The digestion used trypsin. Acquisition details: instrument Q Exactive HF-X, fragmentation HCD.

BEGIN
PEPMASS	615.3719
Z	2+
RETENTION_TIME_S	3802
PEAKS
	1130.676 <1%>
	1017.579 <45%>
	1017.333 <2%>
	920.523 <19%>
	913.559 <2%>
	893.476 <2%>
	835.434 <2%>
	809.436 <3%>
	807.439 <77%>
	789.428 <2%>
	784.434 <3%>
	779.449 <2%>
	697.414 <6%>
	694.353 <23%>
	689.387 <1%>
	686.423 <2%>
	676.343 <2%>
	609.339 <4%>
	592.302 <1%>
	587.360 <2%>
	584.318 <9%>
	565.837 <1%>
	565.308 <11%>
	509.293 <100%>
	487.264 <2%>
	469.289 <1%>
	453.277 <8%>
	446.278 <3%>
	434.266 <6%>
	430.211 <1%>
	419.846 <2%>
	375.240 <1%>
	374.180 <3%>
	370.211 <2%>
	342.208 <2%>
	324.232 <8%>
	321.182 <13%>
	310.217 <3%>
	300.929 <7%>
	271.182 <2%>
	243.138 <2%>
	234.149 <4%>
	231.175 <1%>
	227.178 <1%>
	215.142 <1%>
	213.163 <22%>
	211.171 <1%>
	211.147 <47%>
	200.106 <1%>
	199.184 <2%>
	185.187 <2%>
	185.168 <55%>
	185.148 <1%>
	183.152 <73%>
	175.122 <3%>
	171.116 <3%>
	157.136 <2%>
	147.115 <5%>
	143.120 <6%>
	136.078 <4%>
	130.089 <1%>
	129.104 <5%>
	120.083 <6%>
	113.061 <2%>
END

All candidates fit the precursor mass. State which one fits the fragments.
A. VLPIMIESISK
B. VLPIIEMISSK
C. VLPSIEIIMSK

Candidate B. b and y ions matched to peaks: 10 for A, 13 for B and 8 for C.

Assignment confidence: confident, 99%
Peak labels: 147.115 (y1) | 234.149 (y2) | 321.182 (y3) | 434.266 (y4) | 565.308 (y5) | 694.353 (y6) | 807.439 (y7) | 920.523 (y8) | 1017.579 (y9) | 509.293 (y9^2) | 1130.676 (y10) | 565.837 (y10^2) | 213.163 (b2) | 310.217 (b3) | 129.104 (y1-H2O) | 130.089 (y1-NH3) | 676.343 (y6-H2O) | 789.428 (y7-H2O) | 185.168 (a2) | 183.152 (LP-CO internal) | 199.184 (II-CO internal) | 211.147 (LP internal) | 215.142 (IE-CO internal) | 227.178 (II internal) | 243.138 (IE internal) | 324.232 (LPI internal) | 374.180 (IEM internal) | 453.277 (PIIE internal) | 487.264 (IIEM internal) | 584.318 (PIIEM internal)